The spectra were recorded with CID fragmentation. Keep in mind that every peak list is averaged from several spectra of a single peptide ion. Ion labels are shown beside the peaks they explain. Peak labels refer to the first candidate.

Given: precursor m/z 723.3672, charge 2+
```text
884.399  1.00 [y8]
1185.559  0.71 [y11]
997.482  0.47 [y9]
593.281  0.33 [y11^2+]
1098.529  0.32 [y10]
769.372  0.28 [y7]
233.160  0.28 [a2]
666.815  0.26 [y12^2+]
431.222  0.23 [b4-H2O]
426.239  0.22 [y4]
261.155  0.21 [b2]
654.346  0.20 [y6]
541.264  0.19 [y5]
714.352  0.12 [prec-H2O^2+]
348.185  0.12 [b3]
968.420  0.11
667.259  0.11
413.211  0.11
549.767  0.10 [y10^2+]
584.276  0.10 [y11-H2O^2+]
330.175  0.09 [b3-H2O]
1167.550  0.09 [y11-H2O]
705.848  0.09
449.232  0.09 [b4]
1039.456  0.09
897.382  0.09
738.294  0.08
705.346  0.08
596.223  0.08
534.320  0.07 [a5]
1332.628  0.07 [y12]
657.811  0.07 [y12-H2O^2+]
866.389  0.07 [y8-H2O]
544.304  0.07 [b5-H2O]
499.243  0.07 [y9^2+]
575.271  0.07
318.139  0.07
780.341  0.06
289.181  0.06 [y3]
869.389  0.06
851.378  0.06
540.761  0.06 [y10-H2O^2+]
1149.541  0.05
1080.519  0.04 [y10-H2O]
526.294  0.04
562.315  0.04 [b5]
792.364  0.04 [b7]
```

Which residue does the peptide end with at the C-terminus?
K = lysine.

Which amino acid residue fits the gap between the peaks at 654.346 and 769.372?
Observed difference: 115.026. Matching residue: aspartate (D). Residue mass: 115.027.

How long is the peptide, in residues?
13 residues.

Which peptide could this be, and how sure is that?
LFSTIDDLDHAAK
Confidence: almost certain, 99%

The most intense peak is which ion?
The peak at m/z 884.399 belongs to y8, i.e. the last 8 residues (DDLDHAAK), charge 1+.